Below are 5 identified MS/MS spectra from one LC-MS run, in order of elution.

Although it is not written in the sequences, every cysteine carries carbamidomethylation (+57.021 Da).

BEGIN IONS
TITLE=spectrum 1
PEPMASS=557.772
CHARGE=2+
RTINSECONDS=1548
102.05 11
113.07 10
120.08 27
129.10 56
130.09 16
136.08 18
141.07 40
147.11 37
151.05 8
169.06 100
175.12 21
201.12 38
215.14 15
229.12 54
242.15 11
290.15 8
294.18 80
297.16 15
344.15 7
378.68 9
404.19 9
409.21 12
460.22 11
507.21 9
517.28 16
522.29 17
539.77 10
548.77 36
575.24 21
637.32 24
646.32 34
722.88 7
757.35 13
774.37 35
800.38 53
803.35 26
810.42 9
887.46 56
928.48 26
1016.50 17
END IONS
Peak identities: y1 +K (147.11), y2 +F (294.18), y3 +D (409.21), y4 +L (522.29), y5 +D (637.32), y6 +Y (800.38), y7 +K (928.48), y1-H2O (129.10), y1-NH3 (130.09), b2-H2O (169.06), b3-H2O (297.16), b4-H2O (460.22), b5-H2O (575.24), b7-H2O (803.35), a1 (102.05), precursor-H2O^2+ (548.77), internal DL-CO (201.12), internal DL (229.12), internal DLD (344.15), internal YDLD (507.21), imm F (120.08), imm Y (136.08)
Best match: [+42.0106]-SGKYDLDFK
Reliability: 99%
Theoretical neutral mass: 1113.5342 Da | Neutral mass: 1113.529 Da

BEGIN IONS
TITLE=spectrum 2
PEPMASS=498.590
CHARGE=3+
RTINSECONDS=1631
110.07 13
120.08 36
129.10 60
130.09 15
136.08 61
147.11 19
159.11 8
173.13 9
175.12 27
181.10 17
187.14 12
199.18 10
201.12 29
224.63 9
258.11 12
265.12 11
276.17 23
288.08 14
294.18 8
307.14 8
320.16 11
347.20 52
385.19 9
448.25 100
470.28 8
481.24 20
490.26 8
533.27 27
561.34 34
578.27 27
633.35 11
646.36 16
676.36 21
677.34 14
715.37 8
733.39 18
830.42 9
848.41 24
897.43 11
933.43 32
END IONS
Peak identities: y1 +R (175.12), y4 +TAT (448.25), y4^2+ (224.63), y5 +L (561.34), y6 +D (676.36), y7 +G (733.39), y8 +N[+0.9840] (848.41), y9^2+ +L (481.24), b2 +FK (276.17), b3 +A (347.20), b5 +AD (533.27), b6 +L (646.36), b9 +N[+0.9840]GD (933.43), y7-H2O (715.37), internal AAD (258.11), internal N[+0.9840]GD (288.08), imm F (120.08)
Best match: FKAADLN[+0.9840]GDLTATR
Reliability: 98%
Theoretical neutral mass: 1492.7522 Da | Neutral mass: 1492.748 Da

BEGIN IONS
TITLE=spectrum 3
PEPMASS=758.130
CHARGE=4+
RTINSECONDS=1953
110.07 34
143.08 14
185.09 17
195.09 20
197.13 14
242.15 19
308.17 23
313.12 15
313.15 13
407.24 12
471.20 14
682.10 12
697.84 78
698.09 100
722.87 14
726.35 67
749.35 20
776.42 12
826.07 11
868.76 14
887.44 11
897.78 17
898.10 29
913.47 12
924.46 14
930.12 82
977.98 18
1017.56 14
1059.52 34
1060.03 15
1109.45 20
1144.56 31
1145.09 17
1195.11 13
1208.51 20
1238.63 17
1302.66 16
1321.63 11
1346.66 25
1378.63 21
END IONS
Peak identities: y15^2+ (913.47), y16^2+ +E (977.98), y17^2+ +Y (1059.52), y19^2+ +GI (1144.56), y20^2+ +T (1195.11), y21^2+ +S (1238.63), y21^3+ (826.07), y23^2+ +GA (1302.66), y23^3+ (868.76), y24^3+ +S (897.78), y25^3+ +P (930.12), y25^4+ (697.84), b2 +AA (143.08), b3 +V (242.15), internal PSGA (313.15), y25^4+ 13C (698.09)
Best match: AAVPSGASTGIYEALELRDNDKTRYM[+15.9949]GK
Reliability: 90%
Theoretical neutral mass: 3028.4924 Da | Neutral mass: 3028.491 Da

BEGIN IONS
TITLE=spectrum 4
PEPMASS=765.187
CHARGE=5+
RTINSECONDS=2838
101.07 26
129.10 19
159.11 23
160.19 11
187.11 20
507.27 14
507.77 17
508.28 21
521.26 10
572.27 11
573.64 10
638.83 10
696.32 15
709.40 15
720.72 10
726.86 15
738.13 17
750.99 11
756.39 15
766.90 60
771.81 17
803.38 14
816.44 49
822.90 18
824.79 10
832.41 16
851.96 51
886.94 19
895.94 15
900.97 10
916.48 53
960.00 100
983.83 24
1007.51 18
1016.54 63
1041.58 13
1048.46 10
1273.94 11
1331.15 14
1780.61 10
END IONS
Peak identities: y14^2+ (709.40), y15^2+ +D (766.90), y16^2+ +V (816.44), y17^2+ +A (851.96), y18^2+ +E (916.48), y19^2+ +S (960.00), y20^2+ +L (1016.54), y21^3+ +Q (720.72), y30^3+ (1007.51), b2 +VS (187.11), b6 (572.27), b14^2+ (696.32), b18^2+ (895.94), y1-H2O (129.10), y10-H2O^2+ (507.77), y10-NH3^2+ (508.28), b17-H2O^2+ (822.90), b18-H2O^2+ (886.94), a2 (159.11), imm Q (101.07)
Best match: VSGAQEMVSSAKDTVATQLSEAVDATRGAVQSGVDKTK
Reliability: 90%
Theoretical neutral mass: 3820.9113 Da | Neutral mass: 3820.899 Da

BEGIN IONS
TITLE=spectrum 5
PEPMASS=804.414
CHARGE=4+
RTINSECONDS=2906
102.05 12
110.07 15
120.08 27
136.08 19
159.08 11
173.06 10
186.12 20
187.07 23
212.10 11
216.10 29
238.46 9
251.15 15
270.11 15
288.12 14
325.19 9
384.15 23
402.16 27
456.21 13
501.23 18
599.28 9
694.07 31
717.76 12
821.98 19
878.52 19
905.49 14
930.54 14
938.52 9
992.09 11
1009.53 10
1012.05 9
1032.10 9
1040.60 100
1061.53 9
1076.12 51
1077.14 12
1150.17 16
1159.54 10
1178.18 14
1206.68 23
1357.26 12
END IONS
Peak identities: y15^2+ (821.98), y16^2+ +L (878.52), y18^2+ +NI (992.09), y19^2+ +P (1040.60), y19^3+ (694.07), y20^2+ +A (1076.12), y20^3+ (717.76), y22^2+ +GF (1178.18), y23^2+ +G (1206.68), b2 +DA (187.07), b3 +T (288.12), b4 +N (402.16), b5 +V (501.23), y2-H2O (186.12), y19-NH3^2+ (1032.10), b3-H2O (270.11), b4-H2O (384.15), a2 (159.08), internal GD (173.06), internal PN (212.10), internal TN (216.10), internal PNI (325.19), imm E (102.05), imm F (120.08)
Best match: DATNVGDEGGFAPNILENKEGLELLKTAIGK via the M+1 peak
Reliability: 90%
Theoretical neutral mass: 3212.6565 Da | Neutral mass: 3213.627 Da (M+1 peak)

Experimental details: The sample was prepared from Homo sapiens. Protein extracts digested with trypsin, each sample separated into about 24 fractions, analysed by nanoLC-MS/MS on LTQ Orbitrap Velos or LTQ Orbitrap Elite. The enzyme used for digestion was trypsin. The fragments were produced by HCD.